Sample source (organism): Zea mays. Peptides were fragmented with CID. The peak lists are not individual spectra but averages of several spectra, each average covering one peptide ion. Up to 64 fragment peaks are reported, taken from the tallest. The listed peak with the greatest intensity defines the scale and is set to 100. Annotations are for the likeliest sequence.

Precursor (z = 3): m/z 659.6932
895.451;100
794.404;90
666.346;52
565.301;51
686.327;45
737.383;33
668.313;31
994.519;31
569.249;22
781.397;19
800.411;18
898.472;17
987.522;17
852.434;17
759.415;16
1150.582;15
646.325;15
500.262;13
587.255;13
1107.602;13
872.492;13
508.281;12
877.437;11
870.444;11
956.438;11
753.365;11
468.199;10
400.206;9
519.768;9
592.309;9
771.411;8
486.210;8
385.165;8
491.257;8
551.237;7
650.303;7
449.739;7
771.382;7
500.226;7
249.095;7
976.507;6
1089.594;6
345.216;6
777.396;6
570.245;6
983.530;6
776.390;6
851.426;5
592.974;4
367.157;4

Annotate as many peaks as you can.
345.216,y3 +IGR
508.281,y4 +Y
565.301,y5 +G
666.346,y6 +T
737.383,y7 +A
794.404,y8 +G
895.451,y9 +T
994.519,y10 +V
1107.602,y11 +L
771.382,b8
870.444,b9 +V
983.530,b10 +L
491.257,y4-NH3
776.390,y8-H2O
877.437,y9-H2O
976.507,y10-H2O
1089.594,y11-H2O
753.365,b8-H2O
852.434,b9-H2O
385.165,internal PASE
486.210,internal PASET
587.255,internal PASETT

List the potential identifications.
ALPASETTVLVTGATGYIGR
Confidence in the match: firm, 99%
Could also be: none in contention